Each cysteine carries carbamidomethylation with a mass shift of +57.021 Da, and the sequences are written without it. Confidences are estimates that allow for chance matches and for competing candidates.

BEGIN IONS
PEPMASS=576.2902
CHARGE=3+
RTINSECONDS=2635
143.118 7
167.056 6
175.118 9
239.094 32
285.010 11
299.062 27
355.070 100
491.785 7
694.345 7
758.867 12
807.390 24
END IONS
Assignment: IPEAYREAGSMLFSR
P(correct): 90%
Formula: C76H119N21O23S; Calculated mass: 1725.8508 Da; Mass error: -1.2 ppm; Backbone bonds with an ion: 4 of 14; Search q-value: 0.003; Protein: Aminotransferase (CCNA_01446, A0A0H3C7C8); Order taken from the database: A4-S14
Ions assigned:
| m/z | ion |
|---|---|
| 807.390 | y14^2+ |
| 758.867 | y13^2+ |
| 175.118 | y1 |
| 694.345 | y12^2+ |

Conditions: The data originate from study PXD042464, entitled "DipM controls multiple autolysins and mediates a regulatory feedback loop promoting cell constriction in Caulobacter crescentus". The sample analysed here came from Caulobacter vibrioides. Sample conditions: strain: NA1000 derivative; material: cells; extract: anti-FLAG co-immunoprecipitation after formaldehyde crosslinking. Protease for the digest: trypsin. Which instrument and fragmentation? Q Exactive Plus and HCD.